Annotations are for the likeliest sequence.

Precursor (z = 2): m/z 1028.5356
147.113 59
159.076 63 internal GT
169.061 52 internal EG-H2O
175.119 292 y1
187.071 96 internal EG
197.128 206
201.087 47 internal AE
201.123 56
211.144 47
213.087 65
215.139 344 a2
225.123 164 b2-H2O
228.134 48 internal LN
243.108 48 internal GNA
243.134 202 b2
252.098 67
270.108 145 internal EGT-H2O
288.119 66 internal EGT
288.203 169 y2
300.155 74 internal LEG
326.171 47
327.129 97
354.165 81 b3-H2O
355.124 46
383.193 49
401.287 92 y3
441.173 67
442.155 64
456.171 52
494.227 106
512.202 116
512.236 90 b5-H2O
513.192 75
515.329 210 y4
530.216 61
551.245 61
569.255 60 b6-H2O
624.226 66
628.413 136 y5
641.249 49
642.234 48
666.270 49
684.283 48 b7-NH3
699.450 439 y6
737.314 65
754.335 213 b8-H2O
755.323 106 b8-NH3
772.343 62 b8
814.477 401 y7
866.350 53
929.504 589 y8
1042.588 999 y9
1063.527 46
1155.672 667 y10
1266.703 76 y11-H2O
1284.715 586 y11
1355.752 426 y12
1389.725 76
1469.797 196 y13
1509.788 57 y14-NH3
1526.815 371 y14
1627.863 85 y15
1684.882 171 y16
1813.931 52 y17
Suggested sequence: ELEGTGNAEILDDALNILR
Confidence in the match: 0.99
Competing matches: none found
PTMs: none; Molecular formula: C87H146N24O33; Theoretical neutral mass: 2055.0484 Da; Share of listed intensity explained: 82%; Backbone bonds with an ion: 17 of 18; Source protein: DNA primase DnaG (dnaG, O26977); Species: Methanothermobacter thermautotrophicus; Measured neutral mass: 2055.057 Da; Order taken from the database: E1-L2

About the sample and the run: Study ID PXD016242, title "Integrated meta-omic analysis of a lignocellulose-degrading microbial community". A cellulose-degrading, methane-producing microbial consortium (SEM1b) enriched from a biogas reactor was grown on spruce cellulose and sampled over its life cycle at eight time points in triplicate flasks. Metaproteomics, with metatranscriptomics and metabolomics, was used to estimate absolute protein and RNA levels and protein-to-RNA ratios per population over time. Conditions of this sample: organism: SEM1b microbial consortium (Ruminiclostridium thermocellum, Coprothermobacter proteolyticus, Methanothermobacter thermautotrophicus and others); material: cells from culture; medium: spruce cellulose medium; time: 18 h. Cleaved with trypsin. These are HCD spectra acquired on Q Exactive.